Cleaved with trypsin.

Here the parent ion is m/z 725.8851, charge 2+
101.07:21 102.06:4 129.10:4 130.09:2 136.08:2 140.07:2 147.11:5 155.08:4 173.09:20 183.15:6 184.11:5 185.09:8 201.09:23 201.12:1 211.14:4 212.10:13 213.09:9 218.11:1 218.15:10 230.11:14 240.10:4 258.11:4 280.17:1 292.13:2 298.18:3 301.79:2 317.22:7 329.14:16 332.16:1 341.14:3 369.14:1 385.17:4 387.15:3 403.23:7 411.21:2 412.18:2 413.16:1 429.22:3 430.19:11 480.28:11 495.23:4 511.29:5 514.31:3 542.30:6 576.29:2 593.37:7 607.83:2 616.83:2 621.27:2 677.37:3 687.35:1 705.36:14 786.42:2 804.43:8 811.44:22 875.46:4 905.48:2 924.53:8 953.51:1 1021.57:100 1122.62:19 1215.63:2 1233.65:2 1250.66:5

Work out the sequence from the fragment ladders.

For the precursor at m/z 725.8851 in charge state 2+, the neutral mass is 1449.756 Da.

y ladder, read from the C-terminal end, beginning with water plus a proton (19.018):
y1 147.11: +128.09 = K
y2 218.15: +71.04 = A
y3 317.22: +99.07 = V
y4 480.28: +163.06 = Y
y5 593.37: +113.09 = L/I
y7 811.44: +218.07 = a gap consistent with A + M(+15.99), or M + S
y8 924.53: +113.09 = L/I
y9 1021.57: +97.04 = P
y10 1122.62: +101.05 = T
What is left from the last y ion to MH+: 328.14 = a gap (residues unknown)

b ions, from the N-terminus, starting at a proton (1.007):
b2 201.09: +200.08 = a gap consistent with A + E
b3 329.14: +128.05 = Q
b4 430.19: +101.05 = T

What the steps support is <200.08>QTPL<218.07>LYVAK; they leave the rest open. Read L as L or I.

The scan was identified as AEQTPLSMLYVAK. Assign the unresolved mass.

200.08: AE, 200.080 by calculation
218.07: SM, 218.073 by calculation
Calculated mass 1449.754 Da; observed 1449.756 Da.

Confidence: 99%
Identified fragments: 147.11 -> y1, 218.15 -> y2, 317.22 -> y3, 480.28 -> y4, 593.37 -> y5, 811.44 -> y7, 924.53 -> y8, 1021.57 -> y9, 511.29 -> y9^2, 1122.62 -> y10, 201.09 -> b2, 329.14 -> b3, 430.19 -> b4, 129.10 -> y1-H2O, 130.09 -> y1-NH3, 201.12 -> y2-NH3, 1233.65 -> y11-NH3, 616.83 -> y11-H2O^2, 412.18 -> b4-H2O, 413.16 -> b4-NH3, 173.09 -> a2, 183.15 -> internal-PL-CO, 211.14 -> internal-PL, 212.10 -> internal-QT-H2O, 230.11 -> internal-QT, 240.10 -> internal-EQ-H2O, 258.11 -> internal-EQ, 280.17 -> internal-PLS-H2O, 298.18 -> internal-PLS, 332.16 -> internal-LSM, 429.22 -> internal-PLSM, 495.23 -> internal-SMLY, 542.30 -> internal-PLSML, 705.36 -> internal-PLSMLY, 101.07 -> imm. Q, 102.06 -> imm. E, 136.08 -> imm. Y